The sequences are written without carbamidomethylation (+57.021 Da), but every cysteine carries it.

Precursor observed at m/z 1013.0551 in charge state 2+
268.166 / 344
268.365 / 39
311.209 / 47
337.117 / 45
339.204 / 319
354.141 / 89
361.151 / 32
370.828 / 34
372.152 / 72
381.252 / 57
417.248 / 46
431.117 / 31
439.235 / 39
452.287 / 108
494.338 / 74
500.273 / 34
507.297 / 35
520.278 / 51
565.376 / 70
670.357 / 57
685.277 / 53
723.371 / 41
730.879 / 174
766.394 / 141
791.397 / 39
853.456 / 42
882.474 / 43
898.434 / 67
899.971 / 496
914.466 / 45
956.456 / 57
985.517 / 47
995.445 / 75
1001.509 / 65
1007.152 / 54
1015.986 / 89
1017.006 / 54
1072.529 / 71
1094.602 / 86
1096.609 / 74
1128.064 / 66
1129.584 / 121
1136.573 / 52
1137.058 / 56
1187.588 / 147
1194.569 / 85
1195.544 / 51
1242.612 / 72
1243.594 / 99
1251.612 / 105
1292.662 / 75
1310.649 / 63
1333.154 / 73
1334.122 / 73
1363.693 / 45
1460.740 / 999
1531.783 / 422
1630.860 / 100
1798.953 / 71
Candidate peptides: {"LIPAVAPAYQLNEVELER": 0.99}
PTMs: none
Calculated mass: 2024.0942 Da
Error: +0.7 ppm
Explained intensity: 59%
Source protein: Response regulator (MXAN_6627, Q1CXX8)
Position in protein: 407-424
Order taken from the database: P3-A4, L11-E15, L16-R18
Matched peaks: 268.17 int(PAV), 339.20 int(PAVA), 381.25 int(IPAV), 417.25 y3, 494.34 b5, 507.30 int(PAVAPA), 565.38 b6, 730.88 y12++, 766.39 y13++, 899.97 y16++, 1001.51 y8, 1129.58 y9, 1292.66 y10, 1363.69 y11, 1460.74 y12, 1531.78 y13, 1630.86 y14, 1798.95 y16

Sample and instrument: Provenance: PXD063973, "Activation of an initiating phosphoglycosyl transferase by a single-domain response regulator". Species sampled: Myxococcus xanthus DK 1622. The peptides come from proteins digested with trypsin. The fragmentation method was HCD, and the measurements were made on Orbitrap Exploris 480.